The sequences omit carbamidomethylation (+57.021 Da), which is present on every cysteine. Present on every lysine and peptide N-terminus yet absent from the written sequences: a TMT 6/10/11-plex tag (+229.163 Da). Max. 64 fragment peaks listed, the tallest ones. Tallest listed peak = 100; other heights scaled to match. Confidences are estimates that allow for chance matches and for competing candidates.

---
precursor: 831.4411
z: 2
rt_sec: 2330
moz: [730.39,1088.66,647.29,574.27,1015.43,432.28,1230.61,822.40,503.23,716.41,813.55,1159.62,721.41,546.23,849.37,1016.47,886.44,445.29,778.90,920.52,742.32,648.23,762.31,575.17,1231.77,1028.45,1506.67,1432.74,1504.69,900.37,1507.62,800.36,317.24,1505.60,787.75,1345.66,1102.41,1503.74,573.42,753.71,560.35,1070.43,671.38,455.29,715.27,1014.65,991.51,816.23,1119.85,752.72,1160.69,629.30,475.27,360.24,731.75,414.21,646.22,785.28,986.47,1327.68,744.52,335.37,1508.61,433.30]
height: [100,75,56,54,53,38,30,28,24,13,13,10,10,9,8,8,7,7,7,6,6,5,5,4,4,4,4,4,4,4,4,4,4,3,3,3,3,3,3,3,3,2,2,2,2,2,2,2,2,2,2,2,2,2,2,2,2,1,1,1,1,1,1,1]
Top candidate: SDAAPAASDSKPS
Certainty: 0.99
Molecular formula: C64[13C]8H118N16[15N]2O26 | Error: +0.2 ppm | Matched intensity: 85% | Source protein: Brain acid soluble protein 1 (Basp1, Q91XV3) | Location: 160-172 | Cleavage: one end was not made by the enzyme
Identified fragments:
* 317.24 = b_1
* 414.21 = b_2-18
* 432.28 = b_2
* 433.30 = b_2 iso1
* 475.27 = a_3
* 503.23 = b_3
* 546.23 = a_4
* 560.35 = y_3
* 574.27 = b_4
* 575.17 = b_4 iso1
* 647.29 = y_4
* 648.23 = y_4 iso1
* 671.38 = b_5
* 721.41 = b_11-18(2+)
* 730.39 = b_11(2+)
* 742.32 = b_6
* 762.31 = y_5
* 813.55 = b_7
* 822.40 = precursor-18(2+)
* 849.37 = y_6
* 900.37 = b_8
* 920.52 = y_7
* 991.51 = y_8
* 1015.43 = b_9
* 1016.47 = b_9 iso1
* 1070.43 = y_9-18
* 1088.66 = y_9
* 1102.41 = b_10
* 1159.62 = y_10
* 1160.69 = y_10 iso1
* 1230.61 = y_11
* 1231.77 = y_11 iso1
* 1345.66 = y_12

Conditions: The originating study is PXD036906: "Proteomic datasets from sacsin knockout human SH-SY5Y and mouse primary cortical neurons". The origin of the sample is Mus musculus. Proteins were proteolysed with trypsin. The spectra were recorded with CID fragmentation. Fragment masses are of low resolution, good to about 0.5 m/z.